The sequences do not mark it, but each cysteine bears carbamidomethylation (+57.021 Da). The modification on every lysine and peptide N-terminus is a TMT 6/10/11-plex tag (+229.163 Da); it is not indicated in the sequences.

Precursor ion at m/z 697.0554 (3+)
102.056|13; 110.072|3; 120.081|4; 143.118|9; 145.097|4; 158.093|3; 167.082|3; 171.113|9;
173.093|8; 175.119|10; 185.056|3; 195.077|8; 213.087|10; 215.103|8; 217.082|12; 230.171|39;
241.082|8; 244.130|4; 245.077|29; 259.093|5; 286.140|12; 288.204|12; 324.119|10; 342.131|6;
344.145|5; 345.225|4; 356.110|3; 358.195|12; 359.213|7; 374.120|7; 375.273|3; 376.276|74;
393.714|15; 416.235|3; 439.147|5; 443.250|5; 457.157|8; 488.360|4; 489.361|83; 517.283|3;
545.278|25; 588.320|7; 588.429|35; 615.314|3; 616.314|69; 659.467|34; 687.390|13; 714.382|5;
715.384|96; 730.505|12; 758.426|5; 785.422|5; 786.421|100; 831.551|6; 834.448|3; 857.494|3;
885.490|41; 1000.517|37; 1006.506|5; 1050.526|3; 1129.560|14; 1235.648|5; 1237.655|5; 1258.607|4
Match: EGEAVAVDEETAAVLK
Certainty: high
Also possible: none
Modifications: only the fixed ones; Molecular formula: C85[13C]8H155N19[15N]2O32; Calculated mass: 2088.1356 Da; Share of listed intensity explained: 84%; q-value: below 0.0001; Protein: Arsenite methyltransferase (As3mt, Q91WU5); Position in protein: 297-312; Organism: Mus musculus; Measured neutral mass: 2088.144 Da; Order taken from the database: none
Fragment ions:
102.056|13 immonium E; 110.072|3 n/a; 120.081|4 n/a; 143.118|9 internal AV-CO; 145.097|4 internal TA-CO; 158.093|3 n/a; 167.082|3 n/a; 171.113|9 internal AV;
173.093|8 internal TA; 175.119|10 n/a; 185.056|3 n/a; 195.077|8 n/a; 213.087|10 n/a; 215.103|8 internal VD; 217.082|12 internal DE-CO; 230.171|39 cleaved tag;
241.082|8 internal EE-H2O; 244.130|4 internal TAA; 245.077|29 internal DE; 259.093|5 internal EE; 286.140|12 internal AVD; 288.204|12 n/a; 324.119|10 n/a; 342.131|6 n/a;
344.145|5 internal VDE; 345.225|4 n/a; 356.110|3 internal DEE-H2O; 358.195|12 n/a; 359.213|7 b1; 374.120|7 internal DEE; 375.273|3 n/a; 376.276|74 y1;
393.714|15 n/a; 416.235|3 b2; 439.147|5 n/a; 443.250|5 n/a; 457.157|8 n/a; 488.360|4 n/a; 489.361|83 y2; 517.283|3 a3;
545.278|25 b3; 588.320|7 a4; 588.429|35 y3; 615.314|3 n/a; 616.314|69 b4; 659.467|34 y4; 687.390|13 a5; 714.382|5 n/a;
715.384|96 b5; 730.505|12 y5; 758.426|5 a6; 785.422|5 n/a; 786.421|100 b6; 831.551|6 y6; 834.448|3 n/a; 857.494|3 a7;
885.490|41 b7; 1000.517|37 b8; 1006.506|5 n/a; 1050.526|3 n/a; 1129.560|14 b9; 1235.648|5 n/a; 1237.655|5 n/a; 1258.607|4 b10

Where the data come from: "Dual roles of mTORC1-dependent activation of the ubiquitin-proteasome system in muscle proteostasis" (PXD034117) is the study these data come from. The analysed material came from Mus musculus. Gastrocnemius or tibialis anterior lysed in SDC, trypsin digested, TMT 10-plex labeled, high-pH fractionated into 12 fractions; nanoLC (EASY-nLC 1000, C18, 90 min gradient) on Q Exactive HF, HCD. Sample details: material: skeletal muscle. Protein digestion was performed with trypsin. MS instrument: Q Exactive HF.